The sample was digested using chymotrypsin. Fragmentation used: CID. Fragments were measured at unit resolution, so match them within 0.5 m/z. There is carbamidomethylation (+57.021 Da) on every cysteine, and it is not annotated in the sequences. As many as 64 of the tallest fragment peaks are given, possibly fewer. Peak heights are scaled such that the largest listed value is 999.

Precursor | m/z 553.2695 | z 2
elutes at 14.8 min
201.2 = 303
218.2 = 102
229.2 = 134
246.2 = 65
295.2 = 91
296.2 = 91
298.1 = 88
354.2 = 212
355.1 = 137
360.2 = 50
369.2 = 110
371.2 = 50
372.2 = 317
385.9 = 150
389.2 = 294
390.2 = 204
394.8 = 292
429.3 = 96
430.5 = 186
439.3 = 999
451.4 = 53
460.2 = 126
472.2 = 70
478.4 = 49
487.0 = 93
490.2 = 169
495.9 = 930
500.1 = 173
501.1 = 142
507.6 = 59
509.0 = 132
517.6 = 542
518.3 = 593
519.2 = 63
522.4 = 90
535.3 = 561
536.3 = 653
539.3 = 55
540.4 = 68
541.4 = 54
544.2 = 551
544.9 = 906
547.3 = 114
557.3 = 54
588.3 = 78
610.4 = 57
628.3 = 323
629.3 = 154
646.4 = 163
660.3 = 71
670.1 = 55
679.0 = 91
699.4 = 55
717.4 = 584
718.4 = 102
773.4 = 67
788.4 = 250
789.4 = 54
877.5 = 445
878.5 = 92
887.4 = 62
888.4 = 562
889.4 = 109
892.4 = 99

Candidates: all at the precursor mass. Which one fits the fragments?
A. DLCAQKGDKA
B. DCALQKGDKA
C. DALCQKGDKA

A, i.e. DLCAQKGDKA.

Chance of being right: 99%
Ion assignments: a2 (201.2), y2 (218.2), b2 (229.2), b3-18 (371.2), y4-18 (372.2), b3 (389.2), y4 (390.2), y8(2+) (439.3), b4 (460.2), y9(2+) (495.9), y5 (518.3), y5 iso1 (519.2), precursor-18(2+) (544.2), b5 (588.3), y6 (646.4), y7 (717.4), y7 iso1 (718.4), b7 (773.4), y8 (877.5), y8 iso1 (878.5), b8 (888.4), b8 iso1 (889.4)